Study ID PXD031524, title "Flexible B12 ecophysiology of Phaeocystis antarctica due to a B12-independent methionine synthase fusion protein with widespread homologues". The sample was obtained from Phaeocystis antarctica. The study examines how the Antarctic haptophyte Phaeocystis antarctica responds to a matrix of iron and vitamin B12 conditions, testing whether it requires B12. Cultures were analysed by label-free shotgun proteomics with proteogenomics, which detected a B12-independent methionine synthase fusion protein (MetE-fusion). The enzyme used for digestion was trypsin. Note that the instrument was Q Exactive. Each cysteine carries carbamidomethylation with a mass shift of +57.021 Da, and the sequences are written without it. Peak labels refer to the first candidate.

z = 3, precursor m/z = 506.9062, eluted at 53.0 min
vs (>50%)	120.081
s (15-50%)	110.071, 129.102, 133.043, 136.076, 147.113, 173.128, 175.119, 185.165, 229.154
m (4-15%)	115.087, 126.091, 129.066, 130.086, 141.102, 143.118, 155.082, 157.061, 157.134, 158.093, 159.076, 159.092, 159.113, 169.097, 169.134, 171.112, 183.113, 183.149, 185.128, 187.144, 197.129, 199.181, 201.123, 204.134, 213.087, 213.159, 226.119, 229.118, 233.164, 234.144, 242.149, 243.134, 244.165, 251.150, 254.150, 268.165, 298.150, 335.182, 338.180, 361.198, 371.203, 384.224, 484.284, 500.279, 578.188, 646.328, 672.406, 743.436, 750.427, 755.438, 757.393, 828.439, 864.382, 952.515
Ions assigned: y1 (147.113); y2 (234.144); y3 (371.203); y4 (484.284); y6 (757.393); y7 (828.439); b5 (578.188); y1-H2O (129.102); y1-NH3 (130.086); a1 (133.043); imm. H (110.071)
Call: CSDTNIACLLHSK
ID confidence: 99%
Modifications: only the fixed ones; Elemental formula: C61H103N19O22S2; Error: +0.1 ppm; Explained intensity: 24%; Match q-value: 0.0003; Protein match: Peptidase A1 domain-containing protein (PANT1444_LOCUS971, A0A6T7MWQ6); Species: Phaeocystis antarctica; Neutral mass: 1517.697 Da